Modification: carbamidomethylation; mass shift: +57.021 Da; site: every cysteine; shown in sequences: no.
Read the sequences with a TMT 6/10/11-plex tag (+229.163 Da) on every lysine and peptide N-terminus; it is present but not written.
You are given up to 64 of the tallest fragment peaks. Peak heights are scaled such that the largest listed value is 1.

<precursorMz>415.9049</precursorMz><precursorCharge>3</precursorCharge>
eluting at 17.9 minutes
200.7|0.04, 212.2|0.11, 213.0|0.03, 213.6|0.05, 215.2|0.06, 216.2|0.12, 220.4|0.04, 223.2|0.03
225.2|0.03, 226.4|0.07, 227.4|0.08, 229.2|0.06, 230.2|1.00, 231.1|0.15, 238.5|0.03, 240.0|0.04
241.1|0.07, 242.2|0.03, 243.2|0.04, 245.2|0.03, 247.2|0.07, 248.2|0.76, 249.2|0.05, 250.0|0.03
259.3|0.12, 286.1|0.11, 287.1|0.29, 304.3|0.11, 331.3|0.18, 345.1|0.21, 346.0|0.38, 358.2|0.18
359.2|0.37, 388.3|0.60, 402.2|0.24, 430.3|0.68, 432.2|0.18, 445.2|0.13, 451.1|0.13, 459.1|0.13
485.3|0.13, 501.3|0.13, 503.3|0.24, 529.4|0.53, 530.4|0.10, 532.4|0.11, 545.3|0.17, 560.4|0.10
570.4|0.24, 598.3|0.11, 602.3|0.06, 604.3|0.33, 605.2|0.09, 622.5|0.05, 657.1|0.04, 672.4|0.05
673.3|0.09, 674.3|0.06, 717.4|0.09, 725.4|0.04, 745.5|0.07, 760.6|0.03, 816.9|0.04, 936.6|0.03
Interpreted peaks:
304.3,y(2)
432.2,y(3)
503.3,y(4)
604.3,y(5)
717.4,y(6)
430.3,b(2)
529.4,b(3)
286.1,y(2)-H2O
287.1,y(2)-NH3
725.4,b(5)-H2O
331.3,a(1)
402.2,a(2)
501.3,a(3)
359.2,b(1) or y(6)(2+)
530.4,b(3) 13C
605.2,y(5) 13C
Peptide call: EAVITAQER
ID confidence: confident
Also possible: none
Molecular formula: C50[13C]4H93N14[15N]O18 | Calculated monoisotopic mass: 1244.6928 Da | Precursor error: +0.1 ppm | Share of listed intensity explained: 37% | Bond coverage: 6 of 8 | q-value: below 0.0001 | Source protein: Fructose-1,6-bisphosphatase isozyme 2 (Fbp2, P70695)

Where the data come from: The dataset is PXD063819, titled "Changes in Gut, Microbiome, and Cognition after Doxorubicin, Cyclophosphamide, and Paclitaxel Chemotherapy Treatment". This one is from Mus musculus. Proteins were cut into peptides with trypsin. Instrument | Orbitrap Eclipse. The fragment scans are low resolution (about ±0.5 m/z).